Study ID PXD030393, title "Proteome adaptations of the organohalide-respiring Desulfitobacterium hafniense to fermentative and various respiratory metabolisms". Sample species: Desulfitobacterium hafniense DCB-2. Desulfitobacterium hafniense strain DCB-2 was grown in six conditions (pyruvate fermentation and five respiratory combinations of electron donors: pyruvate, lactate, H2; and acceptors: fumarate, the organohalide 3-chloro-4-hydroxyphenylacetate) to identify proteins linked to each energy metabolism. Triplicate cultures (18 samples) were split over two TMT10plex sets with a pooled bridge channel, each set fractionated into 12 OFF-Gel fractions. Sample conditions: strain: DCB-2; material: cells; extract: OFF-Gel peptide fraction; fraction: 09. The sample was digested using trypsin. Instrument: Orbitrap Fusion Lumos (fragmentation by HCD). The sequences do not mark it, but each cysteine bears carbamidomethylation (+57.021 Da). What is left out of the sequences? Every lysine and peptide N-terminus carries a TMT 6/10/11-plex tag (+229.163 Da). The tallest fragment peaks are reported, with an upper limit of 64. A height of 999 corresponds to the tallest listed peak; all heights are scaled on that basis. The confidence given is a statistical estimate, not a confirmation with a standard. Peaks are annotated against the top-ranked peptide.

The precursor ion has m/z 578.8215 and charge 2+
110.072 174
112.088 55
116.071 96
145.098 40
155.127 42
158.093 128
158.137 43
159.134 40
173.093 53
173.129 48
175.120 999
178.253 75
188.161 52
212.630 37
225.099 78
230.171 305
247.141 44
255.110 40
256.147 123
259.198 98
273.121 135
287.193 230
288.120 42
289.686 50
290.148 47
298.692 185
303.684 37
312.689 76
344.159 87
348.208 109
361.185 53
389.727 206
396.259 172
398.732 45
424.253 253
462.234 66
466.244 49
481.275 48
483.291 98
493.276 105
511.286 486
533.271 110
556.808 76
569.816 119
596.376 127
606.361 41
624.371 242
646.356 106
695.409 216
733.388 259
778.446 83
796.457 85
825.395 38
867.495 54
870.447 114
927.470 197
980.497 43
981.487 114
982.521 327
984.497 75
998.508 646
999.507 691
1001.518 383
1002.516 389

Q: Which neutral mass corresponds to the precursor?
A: From (m/z − 1.00728) × 2 we get 1155.628 Da.

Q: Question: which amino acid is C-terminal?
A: Arginine (R)

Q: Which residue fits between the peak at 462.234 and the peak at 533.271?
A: The difference is 71.037, which corresponds to alanine (A), residue mass 71.037.

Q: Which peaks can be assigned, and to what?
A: [(175.120, "y1"), (290.148, "y2"), (361.185, "y3"), (462.234, "y4"), (533.271, "y5"), (646.356, "y6"), (733.388, "y7"), (870.447, "y8"), (287.193, "b1"), (424.253, "b2"), (511.286, "b3"), (624.371, "b4"), (312.689, "b4^2"), (695.409, "b5"), (348.208, "b5^2"), (796.457, "b6"), (398.732, "b6^2"), (867.495, "b7"), (982.521, "b8"), (158.093, "y1-NH3"), (273.121, "y2-NH3"), (344.159, "y3-NH3"), (493.276, "b3-H2O"), (606.361, "b4-H2O"), (303.684, "b4-H2O^2"), (778.446, "b6-H2O"), (389.727, "b6-H2O^2"), (259.198, "a1"), (396.259, "a2"), (483.291, "a3"), (596.376, "a4"), (569.816, "parent-H2O^2"), (145.098, "internal-AT-CO"), (173.093, "internal-AT"), (225.099, "internal-HS"), (288.120, "internal-TAD"), (110.072, "immonium H"), (112.088, "immonium R-NH3"), (230.171, "tag ion")]

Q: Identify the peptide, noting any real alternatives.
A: GHSIATADR (99%)

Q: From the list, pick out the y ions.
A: y1, y2, y3, y4, y5, y6, y7 and y8.

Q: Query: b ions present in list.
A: b1, b2, b3, b4, b5, b6, b7 and b8.